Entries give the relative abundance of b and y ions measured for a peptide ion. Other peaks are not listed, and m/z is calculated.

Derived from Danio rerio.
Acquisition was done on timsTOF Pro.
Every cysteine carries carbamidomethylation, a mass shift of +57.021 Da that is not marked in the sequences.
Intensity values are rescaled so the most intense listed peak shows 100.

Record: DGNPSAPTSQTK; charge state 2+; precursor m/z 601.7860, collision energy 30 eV
248.160 4 y2
287.099 26 b3
376.219 20 y3
384.151 40 b4
463.251 25 y4
471.183 23 b5
542.221 12 b6
564.299 24 y5
661.352 100 y6
732.389 61 y7
819.421 23 y8
916.473 33 y9

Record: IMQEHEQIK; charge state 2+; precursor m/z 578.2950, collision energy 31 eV
245.132 5 b2
260.197 13 y2
373.190 38 b3
388.255 44 y3
502.233 12 b4
517.298 69 y4
639.292 28 b5
654.357 41 y5
768.334 15 b6
783.400 100 y6
896.393 37 b7
911.458 68 y7
1009.477 28 b8
1042.499 82 y8

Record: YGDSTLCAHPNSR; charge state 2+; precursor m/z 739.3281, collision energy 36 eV
262.151 31 y2
336.119 6 b3
376.194 20 y3
423.151 12 b4
473.247 100 y4
524.199 14 b5
610.306 59 y5
637.283 22 b6
681.343 23 y6
841.373 15 y7
868.351 19 b8
954.457 18 y8
1005.409 13 b9
1055.505 18 y9
1257.564 14 y11

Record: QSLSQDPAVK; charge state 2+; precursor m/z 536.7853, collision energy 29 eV
216.098 38 b2
246.181 76 y2
317.218 11 y3
329.182 51 b3
414.271 100 y4
529.298 62 y5
657.357 46 y6
659.299 44 b6
744.389 88 y7
756.352 34 b7
857.473 48 y8
944.505 11 y9

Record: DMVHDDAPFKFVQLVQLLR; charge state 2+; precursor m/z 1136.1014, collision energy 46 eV
288.203 100 y2
483.202 81 b4
529.346 63 y4
598.229 77 b5
713.256 63 b6
784.293 53 b7
869.557 56 y7
1115.693 28 y9

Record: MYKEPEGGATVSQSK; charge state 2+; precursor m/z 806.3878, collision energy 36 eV
234.145 9 y2
295.111 43 b2
362.203 15 y3
423.206 30 b3
449.235 34 y4
548.304 30 y5
552.249 100 b4
649.352 14 y6
720.389 18 y7
777.410 24 y8
778.344 6 b6
834.432 16 y9
835.365 18 b7
892.387 28 b8
963.474 20 y10
1060.527 24 y11
1163.540 16 b11
1189.570 16 y12
1317.664 6 y13

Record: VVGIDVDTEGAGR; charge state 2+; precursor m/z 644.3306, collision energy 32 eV
199.144 11 b2
256.166 44 b3
303.178 16 y3
360.199 25 y4
369.250 25 b4
484.277 51 b5
489.242 24 y5
583.345 14 b6
590.289 67 y6
705.316 100 y7
804.385 54 y8
919.412 59 y9
1032.496 21 y10
1089.517 38 y11
1188.585 4 y12

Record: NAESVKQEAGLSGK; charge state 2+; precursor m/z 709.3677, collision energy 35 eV
291.166 99 y3
315.130 52 b3
402.162 100 b4
404.250 20 y4
461.272 30 y5
501.230 52 b5
532.309 32 y6
629.325 36 b6
661.352 11 y7
757.384 39 b7
789.410 30 y8
886.427 33 b8
917.505 10 y9
957.464 16 b9
1014.485 19 b10
1016.573 20 y10
1103.605 41 y11
1127.569 20 b11
1214.601 11 b12

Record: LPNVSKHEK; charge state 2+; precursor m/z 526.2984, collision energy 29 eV
211.144 22 b2
325.187 14 b3
413.214 45 y3
424.255 31 b4
541.309 24 y4
628.341 100 y5
639.382 17 b6
727.410 33 y6
776.441 8 b7
841.453 40 y7
938.505 25 y8

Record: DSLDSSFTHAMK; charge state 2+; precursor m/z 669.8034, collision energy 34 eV
203.066 44 b2
278.153 28 y2
316.150 18 b3
349.190 100 y3
431.177 7 b4
486.249 88 y4
518.209 32 b5
587.297 47 y5
734.365 18 y6
821.397 40 y7
853.357 20 b8
908.429 24 y8
990.416 21 b9
1023.456 16 y9
1136.541 33 y10
1192.494 28 b11

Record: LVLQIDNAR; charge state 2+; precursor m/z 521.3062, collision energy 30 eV
213.160 42 b2
246.156 23 y2
326.244 21 b3
360.199 100 y3
454.302 25 b4
475.226 44 y4
588.310 87 y5
716.369 18 y6
796.456 39 b7
829.453 27 y7
928.521 20 y8

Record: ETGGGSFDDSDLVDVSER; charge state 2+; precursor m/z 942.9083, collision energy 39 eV
304.162 20 y2
345.140 12 b4
391.194 100 y3
402.162 9 b5
489.194 3 b6
490.262 33 y4
605.289 25 y5
636.262 7 b7
704.357 11 y6
751.289 6 b8
817.441 8 y7
866.316 10 b9
932.468 7 y8
953.348 3 b10
1019.500 3 y9
1134.527 3 y10
1181.459 8 b12
1249.554 7 y11
1280.528 3 b13
1395.555 3 b14